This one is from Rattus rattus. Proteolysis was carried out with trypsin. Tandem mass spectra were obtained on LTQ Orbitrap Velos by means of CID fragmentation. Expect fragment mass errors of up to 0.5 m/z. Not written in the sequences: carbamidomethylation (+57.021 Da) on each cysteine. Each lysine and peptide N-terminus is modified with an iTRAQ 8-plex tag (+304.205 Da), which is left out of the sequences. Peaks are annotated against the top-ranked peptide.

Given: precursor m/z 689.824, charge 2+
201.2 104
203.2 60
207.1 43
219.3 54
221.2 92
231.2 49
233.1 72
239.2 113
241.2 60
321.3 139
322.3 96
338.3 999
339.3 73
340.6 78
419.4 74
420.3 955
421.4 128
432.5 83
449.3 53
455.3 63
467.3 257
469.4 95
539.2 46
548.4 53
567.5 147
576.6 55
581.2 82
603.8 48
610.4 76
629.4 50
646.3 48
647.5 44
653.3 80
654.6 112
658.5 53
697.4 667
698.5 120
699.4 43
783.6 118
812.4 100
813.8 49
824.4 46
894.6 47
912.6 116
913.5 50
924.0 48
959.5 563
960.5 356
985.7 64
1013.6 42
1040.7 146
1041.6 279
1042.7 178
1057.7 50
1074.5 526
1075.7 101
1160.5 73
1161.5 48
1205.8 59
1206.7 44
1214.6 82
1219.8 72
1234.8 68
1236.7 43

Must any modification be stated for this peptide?
No, nothing to report.

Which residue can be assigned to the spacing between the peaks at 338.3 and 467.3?
With a residue mass of 129.0, glutamate (E) matches the gap of 129.0.

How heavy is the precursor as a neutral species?
The calculation (m/z − 1.00728) × 2 returns 1377.633 Da.

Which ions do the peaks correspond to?
338.3 y_2 +YR
467.3 y_3 +E
697.4 y_5 +TE
812.4 y_6 +D
959.5 y_7 +F
420.3 b_1 +D
567.5 b_2 +F
783.6 b_4 +DT
912.6 b_5 +E
1041.6 b_6 +E
321.3 y_2-NH3
449.3 y_3-H2O
894.6 b_5-H2O
654.6 a_3
1013.6 a_6
421.4 b_1 M+1
698.5 y_5 M+1
913.5 b_5 M+1
960.5 y_7 M+1
1042.7 b_6 M+1

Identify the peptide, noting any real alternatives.
DFDTEEYR, confident

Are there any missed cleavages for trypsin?
There are none.